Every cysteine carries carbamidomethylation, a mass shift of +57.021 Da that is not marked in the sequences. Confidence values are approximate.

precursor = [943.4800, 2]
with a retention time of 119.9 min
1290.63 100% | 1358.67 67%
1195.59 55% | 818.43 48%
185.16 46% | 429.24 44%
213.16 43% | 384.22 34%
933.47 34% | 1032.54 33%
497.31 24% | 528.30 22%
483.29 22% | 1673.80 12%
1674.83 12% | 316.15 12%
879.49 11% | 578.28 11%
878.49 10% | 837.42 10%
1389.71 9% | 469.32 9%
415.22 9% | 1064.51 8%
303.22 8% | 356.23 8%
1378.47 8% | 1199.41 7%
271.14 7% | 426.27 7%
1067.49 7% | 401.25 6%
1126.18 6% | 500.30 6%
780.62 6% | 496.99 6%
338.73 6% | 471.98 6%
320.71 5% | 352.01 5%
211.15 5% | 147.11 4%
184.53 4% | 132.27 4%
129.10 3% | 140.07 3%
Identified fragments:
- 147.11: y1 +K
- 303.22: y2 +R
- 818.43: y7
- 933.47: y8 +D
- 1032.54: y9 +V
- 1195.59: y10 +Y
- 1358.67: y11 +Y
- 1673.80: y14 +TDV
- 213.16: b2 +VI
- 429.24: b4 +TD
- 528.30: b5 +V
- 129.10: y1-H2O
- 415.22: y3-NH3
- 185.16: a2
- 316.15: internal TDV
Best candidate: VITDVYYVDGTEVERK
Certainty: secure
Modified residues: none
Calculated mass: 1884.9469 Da
Error: -0.8 ppm
Intensity explained: 54%
Bonds covered: 9 of 15
Protein: TP53-binding protein 1 (TP53BP1, Q12888)
Position in protein: 1253-1268
Organism: Homo sapiens
Precursor neutral mass: 1884.945 Da

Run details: The biological material was derived from Homo sapiens. Sample conditions: strain: HEK293T; material: cells; method: Q Exactive, data-dependent MS/MS. Proteins were subjected to digestion with trypsin. Tandem mass spectra were obtained by HCD.